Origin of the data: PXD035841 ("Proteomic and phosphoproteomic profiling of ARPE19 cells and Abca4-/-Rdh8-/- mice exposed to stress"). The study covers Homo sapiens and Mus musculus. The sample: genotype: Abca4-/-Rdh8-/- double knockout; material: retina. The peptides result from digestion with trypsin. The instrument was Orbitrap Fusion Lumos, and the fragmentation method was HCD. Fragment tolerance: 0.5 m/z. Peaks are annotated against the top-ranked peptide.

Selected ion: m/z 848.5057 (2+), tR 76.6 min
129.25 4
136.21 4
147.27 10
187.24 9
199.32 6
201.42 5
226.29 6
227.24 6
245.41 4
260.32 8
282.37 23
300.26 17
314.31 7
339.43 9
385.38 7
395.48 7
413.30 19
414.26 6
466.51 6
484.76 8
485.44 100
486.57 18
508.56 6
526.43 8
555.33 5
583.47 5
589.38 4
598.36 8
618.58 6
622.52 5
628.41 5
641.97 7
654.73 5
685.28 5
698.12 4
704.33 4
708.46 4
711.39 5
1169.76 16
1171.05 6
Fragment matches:
129.25,y1-18
147.27,y1
187.24,b2
260.32,y2
282.37,b3-18
300.26,b3
385.38,a4
395.48,b4-18
413.30,b4
414.26,b4 iso1
485.44,y4
486.57,y4 iso1
508.56,b5-18
526.43,b5
583.47,b6
598.36,y5
641.97,y12(2+)
1169.76,y11
Assignment: VSILIGASQDLIPQLK via the M+1 peak, very likely, 90%; or IDQKAVDSQILPKIK, long shot, 5%
Different peptides fit this precursor.
Elemental formula: C77H135N19O23 | Cleavages seen: 9 of 15 | Measured neutral mass: 1694.997 Da (M+1 peak)